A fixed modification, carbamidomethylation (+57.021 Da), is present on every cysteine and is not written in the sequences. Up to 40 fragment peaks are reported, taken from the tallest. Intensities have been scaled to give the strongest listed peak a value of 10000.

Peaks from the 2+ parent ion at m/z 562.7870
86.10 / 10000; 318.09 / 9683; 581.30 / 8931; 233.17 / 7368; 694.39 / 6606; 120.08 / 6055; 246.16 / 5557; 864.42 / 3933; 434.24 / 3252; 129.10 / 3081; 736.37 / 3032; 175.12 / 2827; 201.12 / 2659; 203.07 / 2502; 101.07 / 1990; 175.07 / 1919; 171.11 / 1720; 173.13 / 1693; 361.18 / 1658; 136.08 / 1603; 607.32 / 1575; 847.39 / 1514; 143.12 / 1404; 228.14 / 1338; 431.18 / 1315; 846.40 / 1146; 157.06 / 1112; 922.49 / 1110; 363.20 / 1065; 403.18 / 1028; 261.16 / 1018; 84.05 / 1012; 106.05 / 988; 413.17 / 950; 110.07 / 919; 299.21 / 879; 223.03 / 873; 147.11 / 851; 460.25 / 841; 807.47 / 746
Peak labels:
86.10 L/I immonium
120.08 F immonium
175.07 a2
175.12 y1
203.07 b2
233.17 int LF-CO
261.16 int LF
318.09 b3
363.20 y3
403.18 a4
413.17 b4-H2O
431.18 b4
434.24 y4
581.30 y5
694.39 y6
807.47 y7
922.49 y8
Ranked matches:
* SDDLLFASTR | 0.90
Formula: C48H77N13O18
Calculated mass: 1123.5510 Da
Share of listed intensity explained: 62%
Bond coverage: 7 of 9
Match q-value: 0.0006
Order not shown by the fragments: S1-D2, S8-T9

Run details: The sample was taken from Verticillium dahliae JR2. Experimental condition: strain: JR2; material: mycelium; medium: simulated xylem medium; time: 2 days; extract: GFP pull-down eluate. Peptides were produced with trypsin as the protease. Instrument for these spectra: Q Exactive HF. Fragments with a clear isotope pattern were recalculated as singly charged ions.